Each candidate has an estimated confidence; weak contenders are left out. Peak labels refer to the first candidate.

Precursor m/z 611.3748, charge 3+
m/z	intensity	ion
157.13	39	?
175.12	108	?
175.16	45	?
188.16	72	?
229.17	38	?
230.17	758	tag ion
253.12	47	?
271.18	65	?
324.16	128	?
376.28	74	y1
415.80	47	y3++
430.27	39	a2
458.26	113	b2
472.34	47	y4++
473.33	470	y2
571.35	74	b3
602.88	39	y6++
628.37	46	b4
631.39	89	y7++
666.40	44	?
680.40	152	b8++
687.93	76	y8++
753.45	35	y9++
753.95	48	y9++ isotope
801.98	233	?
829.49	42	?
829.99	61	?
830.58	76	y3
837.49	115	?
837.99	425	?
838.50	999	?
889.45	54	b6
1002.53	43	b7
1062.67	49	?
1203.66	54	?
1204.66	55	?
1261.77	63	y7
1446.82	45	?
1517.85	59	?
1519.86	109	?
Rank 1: (+229.16)-PMLGC(+57.02)TIK(+229.16)PK(+229.16), 0.99
PTMs: a TMT 6/10/11-plex tag on the N-terminus, carbamidomethylation on C5, a TMT 6/10/11-plex tag on K8 and a TMT 6/10/11-plex tag on K10
Elemental formula: C74[13C]12H149N16[15N]3O19S2
Intensity explained: 45%
Bonds covered: 8 of 9
Taxon: Synechococcus elongatus
Precursor neutral mass: 1831.103 Da
Order taken from the database: C5-T6

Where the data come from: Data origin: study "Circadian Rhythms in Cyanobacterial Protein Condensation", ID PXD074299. Sample species: Synechococcus elongatus PCC 7942 = FACHB-805. Recorded for this sample: strain: PCC 7942; time: dusk; extract: soluble supernatant fraction. Enzymatic digestion was performed using trypsin. The spectra come from Orbitrap Fusion Lumos, and fragmentation was by HCD.